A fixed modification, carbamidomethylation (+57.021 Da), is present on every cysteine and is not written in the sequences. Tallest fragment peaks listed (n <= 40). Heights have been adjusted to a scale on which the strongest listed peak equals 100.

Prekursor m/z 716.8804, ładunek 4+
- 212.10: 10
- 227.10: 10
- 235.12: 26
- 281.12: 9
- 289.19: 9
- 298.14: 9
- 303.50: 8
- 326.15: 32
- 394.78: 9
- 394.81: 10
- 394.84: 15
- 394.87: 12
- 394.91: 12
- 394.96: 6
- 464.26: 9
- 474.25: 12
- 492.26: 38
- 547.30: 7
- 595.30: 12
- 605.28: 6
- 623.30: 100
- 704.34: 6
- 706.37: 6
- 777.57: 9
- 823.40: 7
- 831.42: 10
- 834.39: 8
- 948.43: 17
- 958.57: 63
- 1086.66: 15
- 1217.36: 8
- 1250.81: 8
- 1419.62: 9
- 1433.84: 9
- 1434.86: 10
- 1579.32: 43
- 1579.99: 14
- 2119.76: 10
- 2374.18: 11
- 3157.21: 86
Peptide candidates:
1. HGPSLMPGGNPEAWPHIKPIFQAIAAK: fairly high, 90%
PTMs: none
Elemental formula: C133H202N36O33S
Calculated monoisotopic mass: 2863.4956 Da
Backbone bonds with an ion: 9 of 26
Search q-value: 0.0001
Neutral mass: 2863.492 Da
Peak labels:
mz,ion
289.19,y3
958.57,y9
1086.66,y10
1433.84,y13
492.26,b5
623.30,b6
834.39,b9
948.43,b10
706.37,b20(3+)
474.25,b5-H2O
605.28,b6-H2O
2374.18,b22-H2O
464.26,a5
595.30,a6
212.10,NP internal
227.10,PE internal
235.12,PH internal
298.14,PEA internal
326.15,PGGN internal

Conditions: The sample was prepared from Schistosoma mansoni. Sample conditions: material: esophageal fragment; time: adult, 45 days after mouse infection. The digest was prepared with trypsin.